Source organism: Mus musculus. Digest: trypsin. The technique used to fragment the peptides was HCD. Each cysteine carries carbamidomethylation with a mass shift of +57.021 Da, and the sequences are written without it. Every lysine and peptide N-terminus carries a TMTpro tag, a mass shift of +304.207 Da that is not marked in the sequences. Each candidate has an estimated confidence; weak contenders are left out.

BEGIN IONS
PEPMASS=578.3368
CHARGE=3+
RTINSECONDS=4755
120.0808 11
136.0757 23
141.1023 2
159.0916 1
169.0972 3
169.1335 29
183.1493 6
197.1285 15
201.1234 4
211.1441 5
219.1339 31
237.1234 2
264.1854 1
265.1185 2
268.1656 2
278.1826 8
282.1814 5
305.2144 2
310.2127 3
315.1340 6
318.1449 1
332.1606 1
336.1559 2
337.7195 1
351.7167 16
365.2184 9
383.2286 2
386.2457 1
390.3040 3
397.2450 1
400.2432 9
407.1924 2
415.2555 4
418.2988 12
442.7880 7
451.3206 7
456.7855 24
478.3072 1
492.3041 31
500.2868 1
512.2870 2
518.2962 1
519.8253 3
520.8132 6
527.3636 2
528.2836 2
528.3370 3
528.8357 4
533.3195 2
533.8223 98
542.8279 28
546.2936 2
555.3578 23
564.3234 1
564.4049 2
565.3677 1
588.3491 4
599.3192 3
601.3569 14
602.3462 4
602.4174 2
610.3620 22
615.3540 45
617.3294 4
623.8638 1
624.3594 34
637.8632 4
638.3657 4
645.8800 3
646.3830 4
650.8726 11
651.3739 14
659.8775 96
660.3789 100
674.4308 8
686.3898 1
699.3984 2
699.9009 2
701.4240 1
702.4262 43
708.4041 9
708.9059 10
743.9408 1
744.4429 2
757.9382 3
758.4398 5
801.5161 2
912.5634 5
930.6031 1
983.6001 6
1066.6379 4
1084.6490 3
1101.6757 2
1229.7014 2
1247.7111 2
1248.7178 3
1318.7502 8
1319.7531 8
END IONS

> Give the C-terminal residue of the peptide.
Serine, symbol S.

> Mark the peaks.
120.0808 → immonium F
136.0757 → immonium Y
141.1023 → int. AP-CO
169.0972 → int. AP
169.1335 → int. PV-CO
183.1493 → int. PL-CO
197.1285 → int. PV
201.1234 → y2-H2O
211.1441 → int. PL
219.1339 → y2
237.1234 → int. TY-CO
265.1185 → int. TY
268.1656 → int. APV
278.1826 → b2^2
282.1814 → int. PLA
305.2144 → tag ion
310.2127 → int. PVI
318.1449 → int. ATY-H2O
332.1606 → int. YAP
336.1559 → int. ATY
351.7167 → b3^2
383.2286 → int. PLAT
390.3040 → a1
397.2450 → y4-H2O
400.2432 → b4^2
407.1924 → int. ATYA
415.2555 → y4
418.2988 → b1
456.7855 → b5^2
492.3041 → b6^2
527.3636 → a2
533.8223 → b7-H2O^2
542.8279 → b7^2
546.2936 → int. PLATY
555.3578 → b2
615.3540 → b8-H2O^2
617.3294 → int. PLATYA
624.3594 → b8^2
650.8726 → b9-H2O^2
651.3739 → b9-H2O^2 13C
659.8775 → b9^2
660.3789 → b9^2 13C
674.4308 → a3
699.3984 → b10-H2O^2
699.9009 → b10-H2O^2 13C
702.4262 → b3
708.4041 → b10^2
708.9059 → b10^2 13C
757.9382 → b11^2
912.5634 → b5
983.6001 → b6
1066.6379 → b7-H2O
1084.6490 → b7
1229.7014 → b8-H2O
1247.7111 → b8
1248.7178 → b8 13C
1318.7502 → b9
1319.7531 → b9 13C

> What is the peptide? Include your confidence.
IHFPLATYAPVIS - 99%

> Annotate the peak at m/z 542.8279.
The annotation at m/z 542.8279 is b7^2, which stands for the first 7 residues (IHFPLAT), charge 2+.

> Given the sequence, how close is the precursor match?
That is an error of +0.1 ppm, since the calculated m/z is 578.3368.